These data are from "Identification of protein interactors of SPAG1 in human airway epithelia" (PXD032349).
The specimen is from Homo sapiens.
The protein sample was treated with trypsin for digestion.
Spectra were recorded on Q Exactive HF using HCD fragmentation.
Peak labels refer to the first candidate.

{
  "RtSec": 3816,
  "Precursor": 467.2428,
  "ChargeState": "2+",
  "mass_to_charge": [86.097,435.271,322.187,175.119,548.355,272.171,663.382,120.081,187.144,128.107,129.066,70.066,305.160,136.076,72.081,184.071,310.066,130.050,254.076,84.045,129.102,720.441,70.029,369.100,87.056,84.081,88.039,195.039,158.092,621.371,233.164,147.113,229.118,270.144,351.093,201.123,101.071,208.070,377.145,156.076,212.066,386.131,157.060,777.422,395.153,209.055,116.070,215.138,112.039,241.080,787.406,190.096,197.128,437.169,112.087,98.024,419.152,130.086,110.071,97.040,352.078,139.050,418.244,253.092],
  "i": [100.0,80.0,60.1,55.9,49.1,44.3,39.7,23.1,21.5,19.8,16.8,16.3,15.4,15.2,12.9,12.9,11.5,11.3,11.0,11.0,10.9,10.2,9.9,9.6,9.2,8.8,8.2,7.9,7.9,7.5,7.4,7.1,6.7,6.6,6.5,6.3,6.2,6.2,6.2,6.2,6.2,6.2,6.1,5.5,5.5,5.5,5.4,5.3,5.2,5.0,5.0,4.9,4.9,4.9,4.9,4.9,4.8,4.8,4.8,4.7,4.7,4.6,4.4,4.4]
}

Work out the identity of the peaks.
175.119 y1 +R
322.187 y2 +F
435.271 y3 +L
548.355 y4 +L
663.382 y5 +D
777.422 y6 +N
157.060 b1 +[Acetyl]-N
386.131 b3 +ND
158.092 y1-NH3
305.160 y2-NH3
418.244 y3-NH3
253.092 b2-H2O
254.076 b2-NH3
369.100 b3-NH3
129.066 a1
201.123 internal-DL-CO
229.118 internal-DL
86.097 imm. L/I
87.056 imm. N
88.039 imm. D
112.087 imm. R-NH3
120.081 imm. F

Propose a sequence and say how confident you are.
[Acetyl]-NNDLLFR [strong]